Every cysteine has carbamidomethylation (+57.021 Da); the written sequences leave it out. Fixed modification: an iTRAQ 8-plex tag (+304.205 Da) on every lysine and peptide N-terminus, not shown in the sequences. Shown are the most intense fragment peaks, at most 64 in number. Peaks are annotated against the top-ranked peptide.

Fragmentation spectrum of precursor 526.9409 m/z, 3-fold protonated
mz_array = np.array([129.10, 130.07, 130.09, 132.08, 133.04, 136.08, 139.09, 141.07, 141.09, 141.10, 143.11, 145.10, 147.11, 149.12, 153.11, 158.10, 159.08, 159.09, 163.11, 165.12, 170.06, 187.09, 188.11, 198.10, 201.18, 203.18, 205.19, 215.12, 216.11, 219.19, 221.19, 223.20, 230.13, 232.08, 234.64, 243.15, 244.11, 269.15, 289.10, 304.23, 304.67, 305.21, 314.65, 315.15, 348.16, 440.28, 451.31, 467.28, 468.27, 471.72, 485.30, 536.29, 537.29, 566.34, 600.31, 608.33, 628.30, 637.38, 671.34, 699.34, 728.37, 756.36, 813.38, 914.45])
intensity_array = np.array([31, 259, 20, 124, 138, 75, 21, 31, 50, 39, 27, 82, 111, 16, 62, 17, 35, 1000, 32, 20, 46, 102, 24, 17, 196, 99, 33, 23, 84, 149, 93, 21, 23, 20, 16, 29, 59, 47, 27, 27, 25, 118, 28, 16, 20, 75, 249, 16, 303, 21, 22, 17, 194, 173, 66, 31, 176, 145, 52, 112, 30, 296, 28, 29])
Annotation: y1 (451.31) | y2 (566.34) | y3 (637.38) | b1 (468.27) | b2 (628.30) | b3 (699.34) | b4 (756.36) | a1 (440.28) | a2 (600.31) | a3 (671.34) | a4 (728.37) | internal GW-CO (216.11) | internal CA (232.08) | internal GW (244.11) | internal CAG (289.10) | immonium C(cam) (133.04) | immonium Y (136.08) | immonium W (159.09) | whole tag (305.21)
Best hit: YCAGWADK
Certainty: 99%
Formula: C57[13C]14H107N17[15N]2O19S
Calculated monoisotopic mass: 1577.8122 Da
Precursor error: -7.1 ppm
Bonds covered: 7 of 7
Observed mass: 1577.801 Da

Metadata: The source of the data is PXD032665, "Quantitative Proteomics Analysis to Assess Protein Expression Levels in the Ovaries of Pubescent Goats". Organism: Capra hircus. Experimental condition: strain: Anhui white goat; material: ovary; itraq mix: prepubertal and pubertal ovaries. The enzyme used for digestion was trypsin. Spectrometer: Q Exactive HF.